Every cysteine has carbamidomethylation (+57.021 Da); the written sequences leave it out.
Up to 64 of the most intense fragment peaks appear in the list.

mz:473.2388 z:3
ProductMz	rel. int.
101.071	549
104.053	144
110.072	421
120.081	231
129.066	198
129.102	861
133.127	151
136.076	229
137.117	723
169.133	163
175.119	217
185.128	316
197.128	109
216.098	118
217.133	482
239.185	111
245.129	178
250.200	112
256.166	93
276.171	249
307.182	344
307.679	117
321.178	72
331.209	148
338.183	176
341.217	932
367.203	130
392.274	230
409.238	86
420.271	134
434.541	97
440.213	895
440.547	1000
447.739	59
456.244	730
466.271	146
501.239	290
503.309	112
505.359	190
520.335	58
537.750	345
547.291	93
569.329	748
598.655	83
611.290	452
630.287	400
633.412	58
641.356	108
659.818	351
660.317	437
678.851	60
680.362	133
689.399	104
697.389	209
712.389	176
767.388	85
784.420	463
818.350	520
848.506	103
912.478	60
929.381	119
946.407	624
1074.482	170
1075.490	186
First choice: VPFKQGMEYYR
Confidence: 0.99
Elemental formula: C66H96N16O17S
Monoisotopic mass: 1416.6860 Da
Precursor mass error: +6.0 ppm
Intensity explained: 41%
Cleavages seen: 9 of 10
Species: Homo sapiens
Peaks accounted for: 101.071 Q immonium | 104.053 M immonium | 120.081 F immonium | 136.076 Y immonium | 169.133 a2+ | 175.119 y1+ | 197.128 b2+ | 338.183 y2+ | 440.213 y10+++ | 440.547 y10+++ M+1 | 501.239 y3+ | 537.750 y8++ | 611.290 y9++ | 630.287 y4+ | 659.818 y10++ | 660.317 y10++ M+1 | 818.350 y6+ | 929.381 y7-NH3+ | 946.407 y7+

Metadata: Sampled organism(s): Homo sapiens. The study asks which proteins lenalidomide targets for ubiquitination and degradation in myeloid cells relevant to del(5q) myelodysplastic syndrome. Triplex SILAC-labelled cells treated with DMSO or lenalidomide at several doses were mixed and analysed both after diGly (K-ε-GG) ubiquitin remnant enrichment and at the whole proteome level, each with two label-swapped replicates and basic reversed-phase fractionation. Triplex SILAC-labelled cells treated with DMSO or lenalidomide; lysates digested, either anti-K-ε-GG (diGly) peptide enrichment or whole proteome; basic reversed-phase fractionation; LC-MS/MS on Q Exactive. Conditions of this sample: extract: whole proteome; method: triplex SILAC (light/medium/heavy), basic reversed-phase fractionation, Q Exactive; silac mix: light DMSO, medium lenalidomide 1 uM, heavy lenalidomide 10 uM; fraction: 08. The protein sample was treated with trypsin for digestion. Spectra were acquired by HCD fragmentation.